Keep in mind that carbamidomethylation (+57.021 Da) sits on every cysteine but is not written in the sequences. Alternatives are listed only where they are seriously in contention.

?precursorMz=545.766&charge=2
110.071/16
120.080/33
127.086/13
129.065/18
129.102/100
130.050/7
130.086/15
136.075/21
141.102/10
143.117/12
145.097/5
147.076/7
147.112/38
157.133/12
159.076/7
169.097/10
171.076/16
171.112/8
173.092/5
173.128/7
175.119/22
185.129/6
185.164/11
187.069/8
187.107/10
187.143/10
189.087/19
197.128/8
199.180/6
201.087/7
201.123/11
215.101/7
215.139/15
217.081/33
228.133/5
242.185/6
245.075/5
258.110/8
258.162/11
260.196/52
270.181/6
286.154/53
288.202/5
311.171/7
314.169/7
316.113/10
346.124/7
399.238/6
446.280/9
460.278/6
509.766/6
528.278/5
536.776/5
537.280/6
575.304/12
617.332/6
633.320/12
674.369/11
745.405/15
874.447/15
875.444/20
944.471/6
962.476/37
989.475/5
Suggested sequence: TDEAVDAELK
ID confidence: very strong, 99%
Could also be: none close
Mods: none | Formula: C45H75N11O20
Fragment annotation: 147.11 y1, 260.20 y2, 460.28 y4, 575.30 y5, 674.37 y6, 745.41 y7, 874.45 y8, 989.48 y9, 217.08 b2, 346.12 b3, 129.10 y1-H2O, 130.09 y1-NH3, 242.19 y2-H2O, 189.09 a2, 314.17 int. AEL, 316.11 int. DEA

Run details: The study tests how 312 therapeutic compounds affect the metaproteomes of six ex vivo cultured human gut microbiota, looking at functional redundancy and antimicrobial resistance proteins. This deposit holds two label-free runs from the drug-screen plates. Sample conditions: organism: human gut metagenome; material: feces (ex vivo cultured gut microbiota). For digestion, trypsin was used. Spectra were acquired by HCD fragmentation; the instrument was Orbitrap Exploris 480.